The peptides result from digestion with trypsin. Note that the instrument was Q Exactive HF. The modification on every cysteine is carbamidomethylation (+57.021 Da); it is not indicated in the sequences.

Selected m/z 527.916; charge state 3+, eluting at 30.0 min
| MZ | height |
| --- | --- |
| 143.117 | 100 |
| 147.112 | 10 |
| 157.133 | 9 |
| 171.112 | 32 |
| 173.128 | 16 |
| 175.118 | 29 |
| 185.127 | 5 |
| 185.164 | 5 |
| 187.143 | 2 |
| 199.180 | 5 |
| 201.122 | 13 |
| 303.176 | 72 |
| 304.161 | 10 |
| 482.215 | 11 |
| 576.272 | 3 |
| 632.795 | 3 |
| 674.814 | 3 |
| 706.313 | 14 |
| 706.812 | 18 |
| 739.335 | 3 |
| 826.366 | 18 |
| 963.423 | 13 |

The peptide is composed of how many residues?
Length: 14 residues.

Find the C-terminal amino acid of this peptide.
Arginine [R].

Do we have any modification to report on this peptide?
Yes, namely oxidation on M3.

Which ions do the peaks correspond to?
mz,ion
143.117,a2
303.176,y2
171.112,b2
175.118,y1
706.812,y12^2 13C
826.366,y7
173.128,int(TV-CO)
706.313,y12^2
201.122,int(TV)
963.423,y8
482.215,y8^2
632.795,y11^2
739.335,y6
576.272,y5

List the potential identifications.
GIM(ox)TTVHSYTGDQR
Certainty: 99%